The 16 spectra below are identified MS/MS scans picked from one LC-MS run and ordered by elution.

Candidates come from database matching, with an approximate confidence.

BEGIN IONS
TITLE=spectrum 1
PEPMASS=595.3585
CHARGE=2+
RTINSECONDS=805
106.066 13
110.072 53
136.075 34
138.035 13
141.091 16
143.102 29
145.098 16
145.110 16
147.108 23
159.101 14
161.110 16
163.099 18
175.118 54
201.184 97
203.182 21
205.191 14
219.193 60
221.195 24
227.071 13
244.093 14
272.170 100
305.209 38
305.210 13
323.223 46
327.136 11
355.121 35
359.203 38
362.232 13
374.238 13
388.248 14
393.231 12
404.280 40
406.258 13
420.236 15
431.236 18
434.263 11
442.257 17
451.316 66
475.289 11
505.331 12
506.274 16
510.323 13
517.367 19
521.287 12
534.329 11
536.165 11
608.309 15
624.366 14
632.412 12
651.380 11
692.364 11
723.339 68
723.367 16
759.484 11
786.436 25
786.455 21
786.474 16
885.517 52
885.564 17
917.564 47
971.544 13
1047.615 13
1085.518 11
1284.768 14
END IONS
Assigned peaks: y_1 = 175.12, y_4 = 431.24, y_7 = 786.46, b_1 = 404.28, b_2 = 517.37, b_4 = 759.48, tag ion = 305.21
Best hit: [+304.2054]-VLLEAQGR
Est. probability: 0.90
Other possibilities: none

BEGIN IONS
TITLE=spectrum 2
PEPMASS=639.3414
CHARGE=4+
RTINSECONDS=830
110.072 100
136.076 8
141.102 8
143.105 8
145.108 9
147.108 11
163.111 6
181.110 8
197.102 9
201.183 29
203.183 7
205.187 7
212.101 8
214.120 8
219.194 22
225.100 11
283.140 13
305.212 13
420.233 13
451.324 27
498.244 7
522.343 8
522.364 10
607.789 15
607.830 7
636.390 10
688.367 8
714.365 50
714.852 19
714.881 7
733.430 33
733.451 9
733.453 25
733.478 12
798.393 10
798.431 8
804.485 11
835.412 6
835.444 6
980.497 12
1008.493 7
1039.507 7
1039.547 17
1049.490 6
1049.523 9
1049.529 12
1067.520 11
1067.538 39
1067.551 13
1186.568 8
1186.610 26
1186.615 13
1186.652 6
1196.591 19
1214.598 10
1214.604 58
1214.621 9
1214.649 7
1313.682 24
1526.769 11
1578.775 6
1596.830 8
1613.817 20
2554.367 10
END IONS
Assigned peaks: y_1 = 451.32, y_2 = 522.36, y_3 = 636.39, y_4 = 733.45, y_5 = 804.49, b_1 = 420.23, b_6 = 980.50, b_7 = 1067.54, b_8 = 1214.60, b_9 = 1313.68, b_10++ = 714.37, b_11 = 1526.77, b_12 = 1613.82, b_3-NH3 = 688.37, b_4-NH3 = 835.41, b_7-H2O = 1049.53, b_8-H2O = 1196.59, b_16-NH3++ = 1008.49, a_7 = 1039.55, a_8 = 1186.61, prec = 2554.37, internal SH-CO = 197.10, internal PN = 212.10, internal VN = 214.12, internal SH = 225.10, internal APN = 283.14, immonium H = 110.07, tag ion = 305.21
Best hit: [+304.2054]-DREFAGSFVNVSHAPNAK[+304.2054]
Est. probability: 0.99
Other possibilities: none

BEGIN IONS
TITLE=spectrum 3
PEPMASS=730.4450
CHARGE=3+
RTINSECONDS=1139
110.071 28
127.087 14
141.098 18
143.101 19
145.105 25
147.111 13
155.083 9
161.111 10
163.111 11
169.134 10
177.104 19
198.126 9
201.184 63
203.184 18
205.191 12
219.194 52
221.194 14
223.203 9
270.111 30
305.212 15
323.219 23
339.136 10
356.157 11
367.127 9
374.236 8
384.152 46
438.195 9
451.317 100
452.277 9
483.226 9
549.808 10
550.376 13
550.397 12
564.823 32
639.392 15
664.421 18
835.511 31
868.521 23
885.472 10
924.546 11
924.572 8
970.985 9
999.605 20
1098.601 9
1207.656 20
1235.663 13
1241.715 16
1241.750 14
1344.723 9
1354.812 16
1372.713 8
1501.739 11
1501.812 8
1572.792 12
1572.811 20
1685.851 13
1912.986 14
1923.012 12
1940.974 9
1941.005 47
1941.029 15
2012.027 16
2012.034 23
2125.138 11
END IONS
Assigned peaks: y_1 = 451.32, y_3 = 639.39, y_5 = 835.51, b_1 = 452.28, b_3 = 999.61, b_4++ = 564.82, b_5 = 1241.72, b_6 = 1354.81, tag ion = 305.21
Best hit: [+304.2054]-FK[+304.2054]DEIIPVSTK[+304.2054]
Est. probability: 0.99
Other possibilities: none

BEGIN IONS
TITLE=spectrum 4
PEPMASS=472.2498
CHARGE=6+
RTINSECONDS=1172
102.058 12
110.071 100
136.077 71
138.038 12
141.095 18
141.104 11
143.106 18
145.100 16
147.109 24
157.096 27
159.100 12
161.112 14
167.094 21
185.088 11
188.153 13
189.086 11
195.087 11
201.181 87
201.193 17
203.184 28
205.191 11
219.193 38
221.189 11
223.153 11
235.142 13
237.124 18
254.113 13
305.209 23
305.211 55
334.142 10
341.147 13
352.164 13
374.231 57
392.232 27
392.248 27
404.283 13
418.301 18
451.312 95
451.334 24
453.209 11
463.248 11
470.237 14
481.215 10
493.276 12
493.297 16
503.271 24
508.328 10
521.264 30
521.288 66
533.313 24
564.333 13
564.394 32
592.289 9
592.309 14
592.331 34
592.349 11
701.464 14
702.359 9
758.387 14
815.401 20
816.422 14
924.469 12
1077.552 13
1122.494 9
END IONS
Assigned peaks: y_1 = 451.31, y_2 = 564.39, y_3 = 701.46, b_1 = 392.25, b_2 = 521.29, b_3 = 592.33, b_2-H2O = 503.27, b_5-H2O = 758.39, a_2 = 493.30, a_3 = 564.33, immonium H = 110.07, immonium Y = 136.08, tag ion = 305.21
Best hit: [+304.2054]-SEAPSSSTYVPRDEIFGHLK[+304.2054]
Est. probability: 0.90
Other possibilities: none

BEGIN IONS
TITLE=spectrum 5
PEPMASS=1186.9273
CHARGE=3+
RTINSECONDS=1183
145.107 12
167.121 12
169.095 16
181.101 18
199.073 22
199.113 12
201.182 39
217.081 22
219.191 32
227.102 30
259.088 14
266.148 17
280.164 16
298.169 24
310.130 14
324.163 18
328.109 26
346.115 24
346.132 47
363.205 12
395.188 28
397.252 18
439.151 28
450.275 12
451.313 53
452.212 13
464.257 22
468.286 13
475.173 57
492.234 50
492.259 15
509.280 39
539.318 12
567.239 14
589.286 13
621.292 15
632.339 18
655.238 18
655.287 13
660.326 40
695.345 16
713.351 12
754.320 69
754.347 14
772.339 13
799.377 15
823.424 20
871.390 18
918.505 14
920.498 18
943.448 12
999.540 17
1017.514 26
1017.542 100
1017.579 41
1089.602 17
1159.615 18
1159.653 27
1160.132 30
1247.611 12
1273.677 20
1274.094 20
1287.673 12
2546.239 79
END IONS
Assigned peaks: y_1 = 451.31, y_5 = 920.50, y_6 = 1017.54, y_6++ = 509.28, y_21 = 2546.24, b_2 = 217.08, b_4 = 475.17, b_7 = 772.34, b_8 = 871.39, y_6-H2O = 999.54, b_2-H2O = 199.07, b_3-H2O = 328.11, b_7-H2O = 754.32, internal APP = 266.15, internal PAPE = 395.19, internal EPPQ = 452.21, internal PTVVAA = 539.32, internal PPQED = 567.24
Best hit: [+42.0106]-SSEEPTVVAAPPAPEPAPEPTTNTEPPQEDK[+304.2054]
Est. probability: 0.90
Other possibilities: none

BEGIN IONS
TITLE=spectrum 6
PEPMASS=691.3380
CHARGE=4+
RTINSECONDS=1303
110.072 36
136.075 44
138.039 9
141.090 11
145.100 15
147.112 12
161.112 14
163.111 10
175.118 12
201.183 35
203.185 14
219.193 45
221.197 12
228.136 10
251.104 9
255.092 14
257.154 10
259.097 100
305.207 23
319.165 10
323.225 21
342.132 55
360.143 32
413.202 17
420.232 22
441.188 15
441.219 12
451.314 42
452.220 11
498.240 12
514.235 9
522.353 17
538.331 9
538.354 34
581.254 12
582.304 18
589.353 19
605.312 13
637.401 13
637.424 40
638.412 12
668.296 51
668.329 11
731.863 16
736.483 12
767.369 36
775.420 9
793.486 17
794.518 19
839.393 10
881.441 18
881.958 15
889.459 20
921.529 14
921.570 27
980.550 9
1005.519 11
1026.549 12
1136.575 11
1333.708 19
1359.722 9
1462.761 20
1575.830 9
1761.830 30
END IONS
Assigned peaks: y_1 = 175.12, y_3 = 452.22, y_4 = 581.25, y_5 = 668.30, y_6 = 767.37, b_1 = 420.23, b_4 = 775.42, b_5 = 889.46, b_7++ = 582.30, b_9 = 1333.71, b_10 = 1462.76, b_10++ = 731.86, b_11 = 1575.83, b_13++ = 881.44, immonium H = 110.07, immonium Y = 136.08
Best hit: [+304.2054]-DLQNNHHVAEIADYAVSEYNR
Est. probability: 0.99
Other possibilities: none

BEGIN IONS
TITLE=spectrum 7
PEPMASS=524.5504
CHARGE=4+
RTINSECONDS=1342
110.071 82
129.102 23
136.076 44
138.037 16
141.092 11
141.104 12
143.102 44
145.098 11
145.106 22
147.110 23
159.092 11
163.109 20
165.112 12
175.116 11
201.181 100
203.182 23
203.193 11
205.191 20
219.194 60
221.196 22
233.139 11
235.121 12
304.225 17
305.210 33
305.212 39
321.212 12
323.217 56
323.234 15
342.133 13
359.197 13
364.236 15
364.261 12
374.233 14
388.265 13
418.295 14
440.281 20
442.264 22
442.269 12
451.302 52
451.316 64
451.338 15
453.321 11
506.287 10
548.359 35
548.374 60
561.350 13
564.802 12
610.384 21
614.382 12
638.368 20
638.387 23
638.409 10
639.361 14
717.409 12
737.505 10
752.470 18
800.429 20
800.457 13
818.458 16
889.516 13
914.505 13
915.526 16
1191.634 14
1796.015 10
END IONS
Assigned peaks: y_1 = 451.32, b_1 = 442.27, b_3 = 717.41, b_3++ = 359.20, b_4 = 818.46, b_4-H2O = 800.43, b_8-H2O++ = 564.80, a_2 = 561.35, immonium H = 110.07, tag ion = 305.21
Best hit: [+304.2054]-HFQTVAGTLLGTNK[+304.2054]
Est. probability: 0.90
Other possibilities: none

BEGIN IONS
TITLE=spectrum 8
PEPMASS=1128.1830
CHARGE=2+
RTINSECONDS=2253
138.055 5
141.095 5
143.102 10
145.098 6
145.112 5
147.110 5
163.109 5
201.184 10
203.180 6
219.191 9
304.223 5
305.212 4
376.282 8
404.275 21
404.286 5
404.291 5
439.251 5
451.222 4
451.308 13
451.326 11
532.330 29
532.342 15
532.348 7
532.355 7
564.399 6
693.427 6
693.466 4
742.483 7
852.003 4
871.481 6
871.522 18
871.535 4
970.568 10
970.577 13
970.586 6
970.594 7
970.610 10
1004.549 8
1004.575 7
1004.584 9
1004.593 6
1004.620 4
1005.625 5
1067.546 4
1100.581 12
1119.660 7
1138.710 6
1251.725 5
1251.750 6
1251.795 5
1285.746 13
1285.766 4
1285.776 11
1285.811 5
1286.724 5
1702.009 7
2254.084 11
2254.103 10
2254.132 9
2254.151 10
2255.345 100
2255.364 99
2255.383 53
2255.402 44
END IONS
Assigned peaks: y_1 = 451.33, y_2 = 564.40, y_6 = 1004.59, y_9 = 1285.77, b_1 = 404.29, b_2 = 532.34, b_4 = 742.48, b_5 = 871.52, b_6 = 970.59, b_9 = 1251.75, a_1 = 376.28, prec-NH3++ = 1119.66, prec = 2255.35, tag ion = 305.21
Best hit: [+304.2054]-VQPIEVPAIPVDELK[+304.2054]
Est. probability: 0.90
Other possibilities: none

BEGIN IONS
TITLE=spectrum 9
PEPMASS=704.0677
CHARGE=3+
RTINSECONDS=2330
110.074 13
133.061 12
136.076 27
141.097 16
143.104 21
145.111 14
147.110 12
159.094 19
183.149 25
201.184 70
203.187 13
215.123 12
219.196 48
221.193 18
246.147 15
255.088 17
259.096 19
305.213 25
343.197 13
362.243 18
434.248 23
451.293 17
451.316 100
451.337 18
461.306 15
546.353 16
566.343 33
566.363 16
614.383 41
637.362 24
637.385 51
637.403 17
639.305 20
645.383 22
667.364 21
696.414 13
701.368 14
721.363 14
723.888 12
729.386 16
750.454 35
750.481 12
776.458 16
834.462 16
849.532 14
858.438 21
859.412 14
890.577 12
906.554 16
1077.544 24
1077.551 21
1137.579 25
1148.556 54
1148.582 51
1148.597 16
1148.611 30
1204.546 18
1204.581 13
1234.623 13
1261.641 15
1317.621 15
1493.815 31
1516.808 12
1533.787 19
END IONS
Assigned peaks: y_1 = 451.32, y_2 = 566.34, y_3 = 637.39, y_4 = 750.45, y_5 = 849.53, b_1 = 434.25, b_4 = 834.46, b_7 = 1077.55, b_8 = 1148.58, immonium W = 159.09, tag ion = 305.21
Best hit: [+304.2054]-EWTLEGGALVLADK[+304.2054]
Est. probability: 0.99
Other possibilities: none

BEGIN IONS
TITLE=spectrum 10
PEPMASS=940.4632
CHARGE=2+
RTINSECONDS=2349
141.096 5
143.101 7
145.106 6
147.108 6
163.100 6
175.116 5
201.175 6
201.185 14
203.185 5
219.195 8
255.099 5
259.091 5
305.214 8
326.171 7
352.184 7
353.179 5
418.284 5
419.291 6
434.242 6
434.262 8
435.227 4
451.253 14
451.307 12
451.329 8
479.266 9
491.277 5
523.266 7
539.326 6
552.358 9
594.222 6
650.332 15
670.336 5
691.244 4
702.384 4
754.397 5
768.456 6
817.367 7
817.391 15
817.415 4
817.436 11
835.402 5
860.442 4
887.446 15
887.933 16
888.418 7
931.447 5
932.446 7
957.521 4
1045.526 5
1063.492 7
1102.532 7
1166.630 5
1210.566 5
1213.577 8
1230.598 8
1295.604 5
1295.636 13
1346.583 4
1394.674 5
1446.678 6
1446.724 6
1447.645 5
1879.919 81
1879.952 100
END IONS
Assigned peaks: y_1 = 175.12, y_4 = 523.27, y_5 = 670.34, y_6 = 817.39, y_7 = 932.45, y_8 = 1045.53, y_9 = 1102.53, y_10 = 1230.60, y_12 = 1446.68, b_1 = 434.26, b_3 = 650.33, b_5 = 835.40, b_8 = 1210.57, y_10-NH3 = 1213.58, prec-H2O++ = 931.45, prec = 1879.92, tag ion = 305.21
Best hit: [+304.2054]-ETDQGIDFFFSNR
Est. probability: 0.99
Other possibilities: none

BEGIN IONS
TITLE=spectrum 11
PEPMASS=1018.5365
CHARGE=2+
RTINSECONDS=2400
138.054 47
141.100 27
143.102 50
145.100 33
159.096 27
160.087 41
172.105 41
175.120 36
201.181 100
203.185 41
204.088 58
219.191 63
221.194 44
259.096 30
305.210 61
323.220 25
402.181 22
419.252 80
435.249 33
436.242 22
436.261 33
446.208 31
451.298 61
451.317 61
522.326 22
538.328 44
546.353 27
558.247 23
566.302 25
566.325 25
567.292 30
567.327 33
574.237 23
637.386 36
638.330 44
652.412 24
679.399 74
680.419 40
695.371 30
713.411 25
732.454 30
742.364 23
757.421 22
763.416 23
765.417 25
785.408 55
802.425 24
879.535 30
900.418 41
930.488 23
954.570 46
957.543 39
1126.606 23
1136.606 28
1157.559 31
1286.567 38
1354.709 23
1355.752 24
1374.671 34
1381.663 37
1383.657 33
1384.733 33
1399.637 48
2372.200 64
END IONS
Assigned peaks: y_1 = 451.32, y_2 = 637.39, y_4 = 879.54, y_6 = 1136.61, b_1 = 436.26, b_2 = 567.29, b_3 = 638.33, b_4 = 785.41, b_5 = 900.42, b_8 = 1286.57, b_9 = 1399.64, b_9-H2O = 1381.66, tag ion = 305.21
Best hit: [+304.2054]-MMAFDQEELWK[+304.2054]
Est. probability: 0.99
Other possibilities: none

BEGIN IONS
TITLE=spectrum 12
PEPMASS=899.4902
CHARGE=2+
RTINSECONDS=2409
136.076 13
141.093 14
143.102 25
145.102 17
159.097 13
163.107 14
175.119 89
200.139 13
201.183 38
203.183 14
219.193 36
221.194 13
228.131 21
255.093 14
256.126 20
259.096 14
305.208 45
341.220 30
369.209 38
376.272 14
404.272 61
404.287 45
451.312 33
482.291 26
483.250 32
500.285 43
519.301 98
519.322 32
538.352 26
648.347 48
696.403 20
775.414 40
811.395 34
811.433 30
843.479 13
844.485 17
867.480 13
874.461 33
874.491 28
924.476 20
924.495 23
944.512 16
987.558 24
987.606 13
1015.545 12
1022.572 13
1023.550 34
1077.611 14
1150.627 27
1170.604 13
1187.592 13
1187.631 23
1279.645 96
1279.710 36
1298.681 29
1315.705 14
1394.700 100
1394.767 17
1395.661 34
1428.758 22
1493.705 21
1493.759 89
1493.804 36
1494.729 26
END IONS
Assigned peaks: y_1 = 175.12, y_4 = 500.29, y_6 = 775.41, y_7 = 874.49, y_8 = 987.56, y_9 = 1150.63, y_10 = 1279.65, y_11 = 1394.70, b_1 = 404.29, b_2 = 519.30, b_3 = 648.35, b_5 = 924.50, b_6 = 1023.55, b_8 = 1298.68, y_4-NH3 = 483.25, immonium Y = 136.08
Best hit: [+304.2054]-VDEYIVFQPLDR
Est. probability: 0.99
Other possibilities: none

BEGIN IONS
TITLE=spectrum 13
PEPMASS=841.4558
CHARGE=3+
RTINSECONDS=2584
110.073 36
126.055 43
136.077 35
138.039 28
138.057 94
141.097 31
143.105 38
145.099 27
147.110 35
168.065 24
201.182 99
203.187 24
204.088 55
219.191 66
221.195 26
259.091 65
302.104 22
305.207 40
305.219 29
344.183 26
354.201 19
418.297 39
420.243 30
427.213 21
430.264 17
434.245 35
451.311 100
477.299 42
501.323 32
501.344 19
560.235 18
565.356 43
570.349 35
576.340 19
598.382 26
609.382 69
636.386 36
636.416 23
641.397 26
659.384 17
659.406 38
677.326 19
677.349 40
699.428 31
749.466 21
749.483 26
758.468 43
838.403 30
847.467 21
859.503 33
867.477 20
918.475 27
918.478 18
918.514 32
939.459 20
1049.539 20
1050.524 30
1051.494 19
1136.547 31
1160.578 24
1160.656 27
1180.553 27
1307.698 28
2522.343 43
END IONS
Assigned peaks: y_1 = 451.31, y_3 = 609.38, y_5++ = 430.26, b_1 = 434.25, b_3 = 677.33, b_5 = 918.48, b_7 = 1180.55, prec = 2522.34, immonium H = 110.07
Best hit: [+304.2054]-EQDIQMMLAAEVHLGTK[+304.2054]
Est. probability: 0.90
Other possibilities: none

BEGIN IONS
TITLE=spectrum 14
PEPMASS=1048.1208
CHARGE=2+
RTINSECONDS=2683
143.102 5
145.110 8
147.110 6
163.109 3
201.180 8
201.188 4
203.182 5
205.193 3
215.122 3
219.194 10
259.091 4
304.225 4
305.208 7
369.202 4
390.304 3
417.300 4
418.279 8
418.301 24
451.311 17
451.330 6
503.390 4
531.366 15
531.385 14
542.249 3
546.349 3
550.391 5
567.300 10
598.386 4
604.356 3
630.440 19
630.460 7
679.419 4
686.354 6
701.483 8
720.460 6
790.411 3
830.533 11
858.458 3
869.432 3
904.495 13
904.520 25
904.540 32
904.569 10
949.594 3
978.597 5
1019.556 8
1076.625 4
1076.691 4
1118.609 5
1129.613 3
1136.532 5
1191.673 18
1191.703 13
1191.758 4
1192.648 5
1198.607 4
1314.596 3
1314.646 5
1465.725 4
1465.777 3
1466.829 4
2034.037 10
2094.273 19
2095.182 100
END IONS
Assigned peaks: y_1 = 451.31, y_2 = 550.39, y_3 = 679.42, y_5 = 904.54, y_6 = 1019.56, y_10 = 1465.78, b_1 = 418.30, b_2 = 531.39, b_3 = 630.44, b_4 = 701.48, b_5 = 830.53, b_8 = 1191.70, a_1 = 390.30, a_2 = 503.39
Best hit: [+304.2054]-LLVAEFVDPQEVK[+304.2054]
Est. probability: 0.99
Other possibilities: none

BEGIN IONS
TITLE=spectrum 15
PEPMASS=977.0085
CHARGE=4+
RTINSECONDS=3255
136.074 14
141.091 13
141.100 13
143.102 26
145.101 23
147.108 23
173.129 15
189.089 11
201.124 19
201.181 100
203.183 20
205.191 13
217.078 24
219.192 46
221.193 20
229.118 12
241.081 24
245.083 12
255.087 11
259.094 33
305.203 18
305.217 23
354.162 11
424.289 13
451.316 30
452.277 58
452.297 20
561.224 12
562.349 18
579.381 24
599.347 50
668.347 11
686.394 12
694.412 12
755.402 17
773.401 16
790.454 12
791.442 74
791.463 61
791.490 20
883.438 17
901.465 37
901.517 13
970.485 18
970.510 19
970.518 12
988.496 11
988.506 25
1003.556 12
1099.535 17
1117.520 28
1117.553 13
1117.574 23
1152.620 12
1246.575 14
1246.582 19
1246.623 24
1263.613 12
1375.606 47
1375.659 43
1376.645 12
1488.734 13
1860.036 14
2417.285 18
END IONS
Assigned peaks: y_1 = 451.32, y_2 = 579.38, y_3 = 694.41, y_4 = 791.46, y_10 = 1860.04, y_14++ = 1152.62, y_15 = 2417.29, b_1 = 452.28, b_2 = 599.35, b_3 = 686.39, b_4 = 773.40, b_5 = 901.47, b_6 = 988.51, b_7 = 1117.55, b_8 = 1246.58, b_9 = 1375.61, b_10 = 1488.73, y_2-NH3 = 562.35, y_8-H2O++ = 790.45, b_4-H2O = 755.40, b_6-H2O = 970.49, b_7-H2O = 1099.54, a_1 = 424.29, immonium Y = 136.07
Best hit: [+304.2054]-FFSSQSEEELISLDEYVENMK[+304.2054]PDQK[+304.2054]
Est. probability: 0.95
Other possibilities: none

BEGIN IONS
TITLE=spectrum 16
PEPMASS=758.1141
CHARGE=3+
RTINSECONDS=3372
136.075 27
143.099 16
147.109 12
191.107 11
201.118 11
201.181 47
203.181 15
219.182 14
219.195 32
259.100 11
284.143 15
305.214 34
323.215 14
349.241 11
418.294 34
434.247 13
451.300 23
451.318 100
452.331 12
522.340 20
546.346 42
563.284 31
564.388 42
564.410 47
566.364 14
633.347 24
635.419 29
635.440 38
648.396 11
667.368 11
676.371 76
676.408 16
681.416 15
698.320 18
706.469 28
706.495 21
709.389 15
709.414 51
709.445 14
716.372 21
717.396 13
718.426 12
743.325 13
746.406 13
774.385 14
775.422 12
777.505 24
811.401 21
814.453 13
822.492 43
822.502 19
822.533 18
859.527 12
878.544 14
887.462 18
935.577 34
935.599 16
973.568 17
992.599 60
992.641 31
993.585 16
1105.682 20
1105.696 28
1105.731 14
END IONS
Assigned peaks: y_1 = 451.32, y_2 = 564.41, y_3 = 635.44, y_4 = 706.47, y_5 = 777.51, y_6 = 878.54, b_1 = 418.29, b_2 = 546.35, b_3 = 709.41, b_4 = 822.50, b_5 = 935.58, b_6 = 992.60, b_7 = 1105.70, y_12-NH3++ = 717.40, a_3 = 681.42, immonium Y = 136.08
Best hit: [+304.2054]-LQYLLGISDSTAAALK[+304.2054]
Est. probability: 0.99
Other possibilities: none

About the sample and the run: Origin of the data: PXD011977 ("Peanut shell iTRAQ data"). The sample material stems from Arachis hypogaea. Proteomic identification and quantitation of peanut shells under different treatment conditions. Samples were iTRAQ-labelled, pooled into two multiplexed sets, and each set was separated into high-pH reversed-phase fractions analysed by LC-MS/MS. Sample conditions: run type: fraction series; material: shell; extract: high-pH reversed-phase peptide fraction; itraq channels: mixed treatment conditions. Enzyme used for proteolysis: trypsin. Measurements were performed with TripleTOF 5600 as the instrument.